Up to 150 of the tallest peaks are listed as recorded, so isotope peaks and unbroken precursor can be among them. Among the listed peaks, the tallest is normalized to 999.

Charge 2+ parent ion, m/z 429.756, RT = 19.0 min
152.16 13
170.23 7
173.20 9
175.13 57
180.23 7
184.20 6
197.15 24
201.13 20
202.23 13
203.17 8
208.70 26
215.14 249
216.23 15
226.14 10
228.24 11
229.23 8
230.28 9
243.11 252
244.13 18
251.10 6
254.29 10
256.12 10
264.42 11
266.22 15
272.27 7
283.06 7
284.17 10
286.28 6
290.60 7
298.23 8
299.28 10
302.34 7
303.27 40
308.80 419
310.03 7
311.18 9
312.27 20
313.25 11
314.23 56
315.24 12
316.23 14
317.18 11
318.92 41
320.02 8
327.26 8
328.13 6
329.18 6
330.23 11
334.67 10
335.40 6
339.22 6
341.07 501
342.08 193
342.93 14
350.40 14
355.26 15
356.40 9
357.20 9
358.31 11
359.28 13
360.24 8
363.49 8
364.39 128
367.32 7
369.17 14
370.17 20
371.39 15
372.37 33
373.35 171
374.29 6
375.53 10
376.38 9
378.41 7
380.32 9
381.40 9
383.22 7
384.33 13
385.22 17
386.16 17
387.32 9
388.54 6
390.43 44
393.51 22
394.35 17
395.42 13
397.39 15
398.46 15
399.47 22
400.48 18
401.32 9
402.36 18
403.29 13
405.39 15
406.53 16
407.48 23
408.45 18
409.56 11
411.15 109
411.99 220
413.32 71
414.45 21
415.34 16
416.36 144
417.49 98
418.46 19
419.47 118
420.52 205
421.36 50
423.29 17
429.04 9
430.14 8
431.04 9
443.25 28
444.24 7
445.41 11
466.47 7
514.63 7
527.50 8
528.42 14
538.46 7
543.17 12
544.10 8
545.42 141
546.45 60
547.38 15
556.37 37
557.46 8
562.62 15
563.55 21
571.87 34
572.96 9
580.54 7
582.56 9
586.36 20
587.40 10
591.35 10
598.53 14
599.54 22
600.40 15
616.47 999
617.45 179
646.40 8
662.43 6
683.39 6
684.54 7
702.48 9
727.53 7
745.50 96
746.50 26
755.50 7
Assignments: 616.47 y5, 308.80 y5²⁺, 243.11 b2, 215.14 a2, 617.45 y5 isotope, 373.35 y6²⁺, 416.36 y3, 545.42 y4, 364.39 y6-H2O²⁺, 745.50 y6, 546.45 y4 isotope, 175.13 y1, 314.23 b3, 303.27 y2, 556.37 b5, 443.25 b4, 746.50 y6 isotope, 557.46 b5 isotope, 444.24 b4 isotope
Suggested sequence: LEAELKR
Probability: 0.99
Mods: none; Matched intensity: 50%; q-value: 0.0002; Measured neutral mass: 857.497 Da

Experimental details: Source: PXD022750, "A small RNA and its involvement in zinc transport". The sample comes from Haloferax volcanii. Sample details: strain: H66; genotype: wild type; material: cells; extract: cytosolic fraction; medium: Hv-Ca medium with uracil; time: exponential phase (OD650 0.6-0.74). The peptides result from digestion with trypsin. Instrument and fragmentation method: LTQ Orbitrap Velos, CID. Fragment masses are of low resolution, good to about 0.5 m/z.